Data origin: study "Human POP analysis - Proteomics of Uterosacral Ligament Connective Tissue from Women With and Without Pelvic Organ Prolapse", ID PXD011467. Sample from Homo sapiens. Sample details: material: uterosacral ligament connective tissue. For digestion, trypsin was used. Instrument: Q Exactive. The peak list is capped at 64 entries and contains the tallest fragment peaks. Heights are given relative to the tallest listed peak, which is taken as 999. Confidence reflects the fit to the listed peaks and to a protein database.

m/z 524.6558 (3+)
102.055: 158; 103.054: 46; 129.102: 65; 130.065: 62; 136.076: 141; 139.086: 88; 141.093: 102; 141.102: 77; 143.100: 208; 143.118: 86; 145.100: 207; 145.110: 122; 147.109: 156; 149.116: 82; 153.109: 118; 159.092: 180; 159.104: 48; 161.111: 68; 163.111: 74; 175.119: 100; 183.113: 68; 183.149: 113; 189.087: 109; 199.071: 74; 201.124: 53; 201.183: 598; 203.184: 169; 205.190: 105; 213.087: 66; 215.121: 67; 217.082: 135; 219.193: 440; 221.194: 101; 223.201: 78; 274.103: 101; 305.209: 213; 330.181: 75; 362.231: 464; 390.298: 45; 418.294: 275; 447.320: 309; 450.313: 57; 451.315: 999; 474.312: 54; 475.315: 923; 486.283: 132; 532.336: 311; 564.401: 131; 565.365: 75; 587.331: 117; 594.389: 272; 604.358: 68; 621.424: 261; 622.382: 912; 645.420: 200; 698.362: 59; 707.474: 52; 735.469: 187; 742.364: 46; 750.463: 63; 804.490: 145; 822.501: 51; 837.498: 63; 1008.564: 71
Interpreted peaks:
- 451.315: y1
- 564.401: y2
- 621.424: y3
- 750.463: y4
- 837.498: y5
- 362.231: b1
- 475.315: b2
- 622.382: b3
- 735.469: b4
- 822.501: b5
- 1008.564: b7
- 804.490: b5-18
- 447.320: a2
- 594.389: a3
- 707.474: a4
- 183.113: int. LS-18
- 189.087: int. SE-28
- 199.071: int. SE-18
- 201.124: int. LS
- 217.082: int. SE
- 274.103: int. SEG
- 102.055: Imm-E
- 305.209: whole tag
Peptide: [iTRAQ8plex]-GLFLSEGLK[iTRAQ8plex], firm, 99%
PTMs: an iTRAQ 8-plex tag on the N-terminus and an iTRAQ 8-plex tag on K9; Calculated mass: 1570.9544 Da; Bond coverage: 8 of 8; Protein match: Alpha-1-antitrypsin (SERPINA1, P01009); Location: 141-149; Order not fixed by the main ion series: none